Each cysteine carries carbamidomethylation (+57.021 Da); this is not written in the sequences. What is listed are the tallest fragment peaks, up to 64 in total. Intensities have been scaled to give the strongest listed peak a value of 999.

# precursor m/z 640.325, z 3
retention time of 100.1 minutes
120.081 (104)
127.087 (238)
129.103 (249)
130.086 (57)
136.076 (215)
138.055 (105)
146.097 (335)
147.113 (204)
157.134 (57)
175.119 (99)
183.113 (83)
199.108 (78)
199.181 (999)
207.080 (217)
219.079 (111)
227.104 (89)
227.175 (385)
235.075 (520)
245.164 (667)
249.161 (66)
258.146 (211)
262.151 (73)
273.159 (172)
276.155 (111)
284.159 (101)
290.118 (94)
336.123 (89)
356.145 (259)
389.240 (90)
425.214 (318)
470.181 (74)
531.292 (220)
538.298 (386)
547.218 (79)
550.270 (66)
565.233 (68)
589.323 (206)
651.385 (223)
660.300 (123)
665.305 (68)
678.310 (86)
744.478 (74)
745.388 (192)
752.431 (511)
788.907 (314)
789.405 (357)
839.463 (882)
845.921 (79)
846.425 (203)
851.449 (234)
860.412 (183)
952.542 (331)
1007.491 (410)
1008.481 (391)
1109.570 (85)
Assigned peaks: 136.08 [imm(Y)] | 175.12 [y1] | 207.08 [a2] | 235.08 [b2] | 262.15 [y2] | 290.12 [int. AAM[Oxidation]] | 336.12 [b3] | 425.21 [y3] | 538.30 [y4] | 547.22 [b6-H2O] | 565.23 [b6] | 651.39 [y5] | 660.30 [b7-H2O] | 678.31 [b7] | 752.43 [y6] | 839.46 [y7] | 952.54 [y8]
Assignment: AM[Dioxidation]TTGAIAAM[Oxidation]LSTILYSR
Match confidence: 90%
Modifications: dioxidation on M2 and oxidation on M10
Theoretical neutral mass: 1917.9540 Da
Matched intensity: 35%
Backbone bonds with an ion: 12 of 17
Species: Homo sapiens
Measured neutral mass: 1917.953 Da

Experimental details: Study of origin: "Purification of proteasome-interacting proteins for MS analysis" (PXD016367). The origin of the sample is Homo sapiens. Recorded for this sample: strain: HCT116; material: cells; genotype: PSMD6-EGFP-3xFLAG knock-in (homozygous); treatment: formaldehyde cross-linking 0.2%; extract: anti-FLAG pull-down, FLAG peptide elution. The peptides come from proteins digested with trypsin. Measured on Q Exactive (HCD).